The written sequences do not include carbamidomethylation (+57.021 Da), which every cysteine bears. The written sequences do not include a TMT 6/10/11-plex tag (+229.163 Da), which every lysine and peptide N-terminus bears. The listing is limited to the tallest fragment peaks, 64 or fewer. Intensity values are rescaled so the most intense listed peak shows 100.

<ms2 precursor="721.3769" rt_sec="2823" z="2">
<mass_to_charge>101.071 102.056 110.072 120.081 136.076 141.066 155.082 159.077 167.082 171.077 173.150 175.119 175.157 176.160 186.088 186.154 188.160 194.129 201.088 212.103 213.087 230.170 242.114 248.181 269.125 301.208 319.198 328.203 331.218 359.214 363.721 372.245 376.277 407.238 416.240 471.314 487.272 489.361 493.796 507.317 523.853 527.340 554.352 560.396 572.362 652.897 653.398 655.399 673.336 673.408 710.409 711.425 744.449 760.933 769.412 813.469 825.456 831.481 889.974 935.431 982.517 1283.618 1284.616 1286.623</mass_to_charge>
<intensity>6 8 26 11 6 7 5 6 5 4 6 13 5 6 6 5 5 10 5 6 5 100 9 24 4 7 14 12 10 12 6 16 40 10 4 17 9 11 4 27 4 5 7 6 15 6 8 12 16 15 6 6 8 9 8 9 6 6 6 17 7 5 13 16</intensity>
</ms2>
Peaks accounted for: whole tag (230.170) | y1 (376.277) | y2 (507.317) | b6 (935.431) | b4 (673.336) | b1 (359.214) | Imm-F (120.081) | a1 (331.218) | b2 (487.272) | y4 (769.412) | Imm-E (102.056) | Imm-Q (101.071)
Candidate: EQADFDMK
Conf.: 0.99
Alternatives: none in contention
Mods: only the fixed ones
Molecular formula: C57[13C]8H102N12[15N]2O20S
Intensity explained: 37%
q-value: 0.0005
Protein's organism: Oreochromis niloticus

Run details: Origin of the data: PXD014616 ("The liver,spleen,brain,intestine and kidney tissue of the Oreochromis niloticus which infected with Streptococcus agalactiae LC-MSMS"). The analysed material came from Oreochromis niloticus niloticus. The sample: fraction: 5. Proteolytic enzyme: trypsin. The instrument was Q Exactive, and the fragmentation method was HCD.